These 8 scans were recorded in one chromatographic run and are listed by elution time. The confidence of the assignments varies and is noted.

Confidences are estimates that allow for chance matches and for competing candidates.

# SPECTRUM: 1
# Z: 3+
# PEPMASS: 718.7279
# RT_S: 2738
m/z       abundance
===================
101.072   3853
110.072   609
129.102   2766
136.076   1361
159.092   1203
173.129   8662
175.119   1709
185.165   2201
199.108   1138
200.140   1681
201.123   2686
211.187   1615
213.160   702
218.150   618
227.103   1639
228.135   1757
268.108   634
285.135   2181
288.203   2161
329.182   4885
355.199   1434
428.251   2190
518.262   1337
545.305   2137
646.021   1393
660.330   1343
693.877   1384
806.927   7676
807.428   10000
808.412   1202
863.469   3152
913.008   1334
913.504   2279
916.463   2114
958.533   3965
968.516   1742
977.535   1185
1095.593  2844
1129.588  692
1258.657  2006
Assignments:
| m/z | ion |
|---|---|
| 175.12 | y1 +R |
| 288.20 | y2 +L |
| 545.31 | y4 +QE |
| 660.33 | y5 +D |
| 958.53 | y8 +GLK |
| 1095.59 | y9 +H |
| 1258.66 | y10 +Y |
| 693.88 | y11 2+ +K |
| 806.93 | y13 2+ +PE |
| 863.47 | y14 2+ +L |
| 913.01 | y15 2+ +V |
| 201.12 | b2 +SL |
| 329.18 | b3 +Q |
| 428.25 | b4 +V |
| 968.52 | y16-NH3 2+ |
| 173.13 | a2 |
| 185.17 | VL-CO internal |
| 199.11 | PE-CO internal |
| 200.14 | QV-CO internal |
| 213.16 | VL internal |
| 227.10 | PE internal |
| 228.14 | QV internal |
| 355.20 | PEK internal |
| 518.26 | PEKY internal |
| 101.07 | immonium Q |
| 110.07 | immonium H |
| 136.08 | immonium Y |
| 807.43 | y13 2+ isotope |
| 913.50 | y15 2+ isotope |
Possible identities: {"SLQVLPEKYHGLKDQELR with an M+1 precursor": "99%"}
Formula: C96H157N27O29; Bonds covered: 12 of 17

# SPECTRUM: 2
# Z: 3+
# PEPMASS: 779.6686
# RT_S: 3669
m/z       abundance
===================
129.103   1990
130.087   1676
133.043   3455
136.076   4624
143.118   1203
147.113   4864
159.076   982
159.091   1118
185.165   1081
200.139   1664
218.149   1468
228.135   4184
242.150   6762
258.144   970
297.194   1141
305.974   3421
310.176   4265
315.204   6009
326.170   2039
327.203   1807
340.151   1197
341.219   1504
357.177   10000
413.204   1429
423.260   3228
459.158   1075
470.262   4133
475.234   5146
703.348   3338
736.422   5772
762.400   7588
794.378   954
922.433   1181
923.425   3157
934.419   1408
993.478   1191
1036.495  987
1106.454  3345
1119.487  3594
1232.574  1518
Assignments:
| m/z | ion |
|---|---|
| 147.11 | y1 +K |
| 218.15 | y2 +A |
| 315.20 | y3 +P |
| 475.23 | y4 +C[+57.0215] |
| 703.35 | y6 +DI |
| 934.42 | y8 +C[+57.0215]A |
| 1106.45 | y10 +GN[+0.9840] |
| 242.15 | b2 +IQ |
| 341.22 | b3 +V |
| 129.10 | y1-H2O |
| 130.09 | y1-NH3 |
| 200.14 | y2-H2O |
| 297.19 | y3-H2O |
| 326.17 | PLD internal |
| 413.20 | SPLD internal |
| 133.04 | immonium C(cam) |
Possible identities: {"IQVSPLDC[+57.0215]TGC[+57.0215]GN[+0.9840]C[+57.0215]ADIC[+57.0215]PAK": "90%"}
Formula: C93H153N27O35S4; Error: -2.8 ppm; Bonds covered: 9 of 20

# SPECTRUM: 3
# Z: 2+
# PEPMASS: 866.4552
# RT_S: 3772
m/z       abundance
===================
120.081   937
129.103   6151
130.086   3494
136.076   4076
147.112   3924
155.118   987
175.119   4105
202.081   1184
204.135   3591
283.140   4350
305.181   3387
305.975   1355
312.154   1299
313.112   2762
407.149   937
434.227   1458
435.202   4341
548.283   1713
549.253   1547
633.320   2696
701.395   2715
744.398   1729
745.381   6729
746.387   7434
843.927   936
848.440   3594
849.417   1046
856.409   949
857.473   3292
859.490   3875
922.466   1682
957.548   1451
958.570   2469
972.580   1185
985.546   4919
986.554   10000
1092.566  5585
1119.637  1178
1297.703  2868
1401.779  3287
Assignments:
| m/z | ion |
|---|---|
| 147.11 | y1 +K |
| 204.14 | y2 +G |
| 305.18 | y3 +T |
| 434.23 | y4 +E |
| 549.25 | y5 +D |
| 745.38 | y7 +PV |
| 435.20 | b3 +RYD |
| 548.28 | b4 +L |
| 744.40 | b6 +PV |
| 857.47 | b7 +I |
| 985.55 | b8 +Q |
| 129.10 | y1-H2O |
| 130.09 | y1-NH3 |
| 856.41 | y8-NH3 |
| 957.55 | a8 |
| 312.15 | PVD internal |
| 136.08 | immonium Y |
| 746.39 | y7 isotope |
| 986.55 | b8 isotope |
Possible identities: {"RYDLPVIQPVDETGK with an M+2 precursor": "90%"}
Formula: C77H124N20O25; Bonds covered: 10 of 14

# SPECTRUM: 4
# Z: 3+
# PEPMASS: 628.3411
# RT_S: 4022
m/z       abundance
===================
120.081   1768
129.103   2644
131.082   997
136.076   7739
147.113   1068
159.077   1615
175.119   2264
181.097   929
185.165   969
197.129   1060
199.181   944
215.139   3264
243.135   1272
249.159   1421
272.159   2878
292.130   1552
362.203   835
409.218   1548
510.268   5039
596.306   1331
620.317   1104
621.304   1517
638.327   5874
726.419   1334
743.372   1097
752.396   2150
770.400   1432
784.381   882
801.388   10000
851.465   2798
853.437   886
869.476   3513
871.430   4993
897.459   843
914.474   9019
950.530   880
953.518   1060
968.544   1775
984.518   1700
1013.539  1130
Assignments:
| m/z | ion |
|---|---|
| 175.12 | y1 +R |
| 409.22 | y3 +SF |
| 510.27 | y4 +T |
| 638.33 | y5 +Q |
| 801.39 | y6 +Y |
| 914.47 | y7 +I |
| 1013.54 | y8 +V |
| 243.14 | b2 +EL |
| 770.40 | b7 |
| 869.48 | b8 +V |
| 968.54 | b9 +V |
| 620.32 | y5-H2O |
| 621.30 | y5-NH3 |
| 752.40 | b7-H2O |
| 851.47 | b8-H2O |
| 950.53 | b9-H2O |
| 215.14 | a2 |
| 292.13 | YQ internal |
| 120.08 | immonium F |
| 136.08 | immonium Y |
Possible identities: {"ELLDKGNVVIYQTSFR with an M+1 precursor": "99%"}
Formula: C85H136N22O26; Bonds covered: 9 of 15

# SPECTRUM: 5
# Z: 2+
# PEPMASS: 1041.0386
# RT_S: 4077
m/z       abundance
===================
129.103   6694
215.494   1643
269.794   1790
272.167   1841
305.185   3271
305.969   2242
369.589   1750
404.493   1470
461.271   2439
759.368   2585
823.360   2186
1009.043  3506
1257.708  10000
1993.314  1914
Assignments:
| m/z | ion |
|---|---|
| 305.19 | y3 +GTK |
| 461.27 | y5 +GV |
| 1257.71 | y13 |
| 823.36 | b7 |
| 129.10 | y1-H2O |
| 759.37 | b7-CH4SO |
Possible identities: {"DFVGM[+15.9949]KEPVLLASTDGVGTK with an M+1 precursor": "60%", "anything else": "40%"}

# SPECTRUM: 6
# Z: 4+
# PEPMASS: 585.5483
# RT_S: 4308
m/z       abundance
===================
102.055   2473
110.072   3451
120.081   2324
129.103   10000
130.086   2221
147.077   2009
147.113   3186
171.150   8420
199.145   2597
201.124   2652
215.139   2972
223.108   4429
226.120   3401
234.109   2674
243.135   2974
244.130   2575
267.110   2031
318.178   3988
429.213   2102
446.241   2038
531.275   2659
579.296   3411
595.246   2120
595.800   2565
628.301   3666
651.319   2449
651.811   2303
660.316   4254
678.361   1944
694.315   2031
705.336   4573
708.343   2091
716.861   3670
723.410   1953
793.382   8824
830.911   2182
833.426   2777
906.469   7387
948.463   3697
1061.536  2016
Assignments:
| m/z | ion |
|---|---|
| 147.11 | y1 +K |
| 318.18 | y3 +GN |
| 446.24 | y4 +Q |
| 705.34 | y6 +C[+57.0215]V |
| 833.43 | y7 +K |
| 948.46 | y8 +D |
| 1061.54 | y9 +L |
| 531.28 | y9 2+ |
| 595.80 | y10 2+ +E |
| 660.32 | y11 2+ +E |
| 716.86 | y12 2+ +L |
| 830.91 | y14 2+ +DL |
| 199.15 | b2 +VV |
| 579.30 | b5 +EHN |
| 678.36 | b6 +V |
| 793.38 | b7 +D |
| 906.47 | b8 +L |
| 129.10 | y1-H2O |
| 130.09 | y1-NH3 |
| 244.13 | y2-NH3 |
| 429.21 | y4-NH3 |
| 651.32 | y11-H2O 2+ |
| 651.81 | y11-NH3 2+ |
| 708.34 | y12-NH3 2+ |
| 171.15 | a2 |
| 215.14 | LE-CO internal |
| 243.14 | LE internal |
| 267.11 | EH internal |
| 102.06 | immonium E |
| 110.07 | immonium H |
Possible identities: {"VVEHNVDLLEELDKC[+57.0215]VQGNK with an M+1 precursor": "99%"}
Formula: C99H164N28O35S; Bonds covered: 14 of 19

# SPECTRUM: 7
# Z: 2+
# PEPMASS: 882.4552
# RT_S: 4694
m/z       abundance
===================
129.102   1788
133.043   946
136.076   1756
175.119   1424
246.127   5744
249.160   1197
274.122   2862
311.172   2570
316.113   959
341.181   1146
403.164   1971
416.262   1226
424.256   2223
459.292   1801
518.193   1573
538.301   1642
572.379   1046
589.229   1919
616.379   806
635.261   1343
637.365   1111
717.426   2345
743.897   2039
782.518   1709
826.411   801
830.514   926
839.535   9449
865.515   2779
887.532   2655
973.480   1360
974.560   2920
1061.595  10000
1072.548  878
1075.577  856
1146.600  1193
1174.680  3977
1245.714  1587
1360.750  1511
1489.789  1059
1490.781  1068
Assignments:
| m/z | ion |
|---|---|
| 175.12 | y1 +R |
| 416.26 | y3 +QL |
| 616.38 | y5 +TV |
| 717.43 | y6 +T |
| 830.51 | y7 +I |
| 887.53 | y8 +G |
| 974.56 | y9 +S |
| 1061.60 | y10 +S |
| 1174.68 | y11 +I |
| 1245.71 | y12 +A |
| 1360.75 | y13 +D |
| 1489.79 | y14 +E |
| 274.12 | b2 +C[+57.0215]L |
| 403.16 | b3 +E |
| 518.19 | b4 +D |
| 589.23 | b5 +A |
| 133.04 | a1 |
| 246.13 | a2 |
| 316.11 | EDA internal |
| 1490.78 | y14 isotope |
Possible identities: {"C[+57.0215]LEDAISSGITTVQLR with an M+1 precursor": "65%", "C[+57.0215]IEDAISSGITTVQLR with an M+1 precursor": "35%"}
I/L variants: identical fragment masses.

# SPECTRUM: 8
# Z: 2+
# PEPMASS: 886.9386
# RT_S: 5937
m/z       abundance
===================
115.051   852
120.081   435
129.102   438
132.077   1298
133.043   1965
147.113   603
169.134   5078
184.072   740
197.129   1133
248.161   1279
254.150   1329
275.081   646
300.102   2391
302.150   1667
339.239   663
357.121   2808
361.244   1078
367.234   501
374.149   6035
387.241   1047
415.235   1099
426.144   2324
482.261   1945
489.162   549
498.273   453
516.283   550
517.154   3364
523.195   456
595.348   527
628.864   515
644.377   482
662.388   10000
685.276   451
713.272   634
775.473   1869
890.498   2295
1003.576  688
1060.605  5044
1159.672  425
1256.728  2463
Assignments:
| m/z | ion |
|---|---|
| 147.11 | y1 +K |
| 248.16 | y2 +T |
| 361.24 | y3 +I |
| 662.39 | y6 +PGF |
| 775.47 | y7 +I |
| 890.50 | y8 +D |
| 1003.58 | y9 +I |
| 1060.61 | y10 +G |
| 1159.67 | y11 +V |
| 1256.73 | y12 +P |
| 628.86 | y12 2+ |
| 300.10 | b3 +C[+39.9949]VG |
| 357.12 | b4 +G |
| 517.15 | b5 +C[+57.0215] |
| 713.27 | b7 +PV |
| 129.10 | y1-H2O |
| 644.38 | y6-H2O |
| 489.16 | a5 |
| 685.28 | a7 |
| 115.05 | GG internal |
| 169.13 | PV-CO internal |
| 197.13 | PV internal |
| 254.15 | PVG internal |
| 275.08 | GGC[+57.0215] internal |
| 302.15 | PGF internal |
| 367.23 | PVGI internal |
| 374.15 | VGGC[+57.0215] internal |
| 415.24 | IPGF internal |
| 482.26 | PVGID internal |
| 516.28 | PGFIT internal |
| 595.35 | PVGIDI internal |
| 120.08 | immonium F |
| 133.04 | immonium C(cam) |
Possible identities: {"C[+39.9949]VGGC[+57.0215]PVGIDIPGFITK": "70%", "anything else": "30%"}

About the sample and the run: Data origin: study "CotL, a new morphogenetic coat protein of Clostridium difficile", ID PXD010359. Origin (species): Clostridioides difficile 630. Sample details: strain: 630; material: spores; extract: total spore proteins, urea 8 M. Digest: trypsin. Instrument: Q Exactive HF (fragmentation by HCD).